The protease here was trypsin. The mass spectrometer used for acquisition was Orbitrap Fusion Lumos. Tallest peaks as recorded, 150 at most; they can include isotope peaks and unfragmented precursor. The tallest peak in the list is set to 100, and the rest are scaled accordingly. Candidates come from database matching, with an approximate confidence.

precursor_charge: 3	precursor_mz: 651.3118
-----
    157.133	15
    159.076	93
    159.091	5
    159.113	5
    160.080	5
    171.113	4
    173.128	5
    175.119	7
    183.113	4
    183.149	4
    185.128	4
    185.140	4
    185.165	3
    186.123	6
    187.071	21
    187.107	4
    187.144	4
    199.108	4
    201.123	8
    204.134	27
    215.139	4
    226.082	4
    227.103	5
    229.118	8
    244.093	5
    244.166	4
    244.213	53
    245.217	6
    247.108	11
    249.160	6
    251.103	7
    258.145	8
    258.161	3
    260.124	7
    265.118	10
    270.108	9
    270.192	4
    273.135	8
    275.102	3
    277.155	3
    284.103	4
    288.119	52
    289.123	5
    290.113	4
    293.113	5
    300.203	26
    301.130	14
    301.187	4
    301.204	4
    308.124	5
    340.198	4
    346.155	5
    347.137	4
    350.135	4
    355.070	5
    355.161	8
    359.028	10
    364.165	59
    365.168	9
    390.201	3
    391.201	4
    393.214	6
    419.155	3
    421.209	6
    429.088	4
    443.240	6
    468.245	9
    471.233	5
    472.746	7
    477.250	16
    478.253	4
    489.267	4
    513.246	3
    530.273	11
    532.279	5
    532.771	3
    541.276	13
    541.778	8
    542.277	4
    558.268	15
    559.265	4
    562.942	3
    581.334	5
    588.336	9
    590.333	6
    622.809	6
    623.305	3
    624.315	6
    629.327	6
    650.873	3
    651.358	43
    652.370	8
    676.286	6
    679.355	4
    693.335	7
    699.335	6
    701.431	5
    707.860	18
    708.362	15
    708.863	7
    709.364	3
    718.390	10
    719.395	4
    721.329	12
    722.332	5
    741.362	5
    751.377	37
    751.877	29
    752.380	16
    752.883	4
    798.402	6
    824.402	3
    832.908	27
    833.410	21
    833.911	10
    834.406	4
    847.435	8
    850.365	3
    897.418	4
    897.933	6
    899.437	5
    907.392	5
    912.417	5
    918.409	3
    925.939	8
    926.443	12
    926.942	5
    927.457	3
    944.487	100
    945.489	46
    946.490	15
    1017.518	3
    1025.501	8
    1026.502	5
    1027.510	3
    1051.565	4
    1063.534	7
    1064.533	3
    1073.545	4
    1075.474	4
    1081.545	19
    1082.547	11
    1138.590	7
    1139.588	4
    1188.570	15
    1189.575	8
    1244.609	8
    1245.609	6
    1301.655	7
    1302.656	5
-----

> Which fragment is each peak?
204.13 is y2, 364.17 is y3, 477.25 is y4, 590.33 is y5, 718.39 is y6, 847.44 is y7, 944.49 is y8, 472.75 is y8²⁺, 1081.55 is y9, 541.28 is y9²⁺, 1244.61 is y10, 622.81 is y10²⁺, 679.36 is y11²⁺, 707.86 is y12²⁺, 751.38 is y13²⁺, 832.91 is y14²⁺, 925.94 is y16²⁺, 159.08 is b2, 288.12 is b3, 186.12 is y2-H2O, 187.11 is y2-NH3, 346.16 is y3-H2O, 347.14 is y3-NH3, 927.46 is y8-NH3, 1063.53 is y9-H2O, 824.40 is y14-NH3²⁺, 270.11 is b3-H2O, 260.12 is a3, 171.11 is int. GL, 187.07 is int. GE, 199.11 is int. PE-CO, 227.10 is int. PE, 249.16 is int. LY-CO, 251.10 is int. YS, 258.15 is int. SGL, 265.12 is int. EY-CO, 273.14 is int. YH-CO, 275.10 is int. EY-H2O, 277.16 is int. LY, 290.11 is int. YSG-H2O, 293.11 is int. EY, 301.13 is int. YH, 308.12 is int. YSG, 350.14 is int. GEY, 355.16 is int. PEQ, 421.21 is int. YSGL, 468.25 is int. PEQL, 471.23 is int. GLYH, 581.33 is int. PEQLI, 741.36 is int. PEQLIC(+57.02), 160.08 is b2 iso1, 289.12 is b3 iso1, 365.17 is y3 iso1, 478.25 is y4 iso1, 541.78 is y9²⁺ iso1, 542.28 is y9²⁺ iso2, 623.31 is y10²⁺ iso1, 708.36 is y12²⁺ iso1, 708.86 is y12²⁺ iso2, 709.36 is y12²⁺ iso3, 719.40 is y6 iso1, 751.88 is y13²⁺ iso1, 752.38 is y13²⁺ iso2, 752.88 is y13²⁺ iso3, 833.41 is y14²⁺ iso1, 833.91 is y14²⁺ iso2, 834.41 is y14²⁺ iso3, 926.44 is y16²⁺ iso1, 926.94 is y16²⁺ iso2, 945.49 is y8 iso1, 946.49 is y8 iso2, 1064.53 is y9-H2O iso1, 1082.55 is y9 iso1, 1245.61 is y10 iso1

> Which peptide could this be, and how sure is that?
{"TGEYSGLYHPEQLIC(+57.02)GK": "99%"}
Looks chimeric with: IDENEIVDNLK/2 at m/z 651.33, with 229.12 is b2, 489.27 is y4, 588.34 is y5, 1073.55 is y9, 1188.57 is y10